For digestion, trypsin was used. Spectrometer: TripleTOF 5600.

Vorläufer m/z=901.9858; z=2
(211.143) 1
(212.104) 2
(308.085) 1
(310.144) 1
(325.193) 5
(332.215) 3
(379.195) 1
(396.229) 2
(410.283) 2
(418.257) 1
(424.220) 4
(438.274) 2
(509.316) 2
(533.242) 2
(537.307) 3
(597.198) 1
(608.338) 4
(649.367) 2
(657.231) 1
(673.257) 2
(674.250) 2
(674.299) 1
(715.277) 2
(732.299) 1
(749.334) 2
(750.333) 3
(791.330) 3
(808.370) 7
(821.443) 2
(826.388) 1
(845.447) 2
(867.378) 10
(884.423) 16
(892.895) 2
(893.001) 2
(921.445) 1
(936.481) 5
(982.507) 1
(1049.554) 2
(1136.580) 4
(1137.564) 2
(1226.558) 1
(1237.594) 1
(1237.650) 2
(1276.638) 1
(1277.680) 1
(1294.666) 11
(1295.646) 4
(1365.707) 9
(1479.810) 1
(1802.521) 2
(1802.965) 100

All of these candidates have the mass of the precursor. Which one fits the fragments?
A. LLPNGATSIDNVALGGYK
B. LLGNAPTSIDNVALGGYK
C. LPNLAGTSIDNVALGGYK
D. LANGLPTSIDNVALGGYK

(C)

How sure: 0.99
Assigned peaks: 1802.97: parent; 1294.67: y13; 1365.71: y14; 936.48: y9; 325.19: b3; 424.22: y4; 1136.58: y11; 608.34: y6; 537.31: y5; 509.32: b5; 649.37: b7-18; 1237.65: y12; 845.45: y17^2; 1049.55: y10; 438.27: b4; 821.44: y8; 982.51: b10; 211.14: b2; 1276.64: y13-18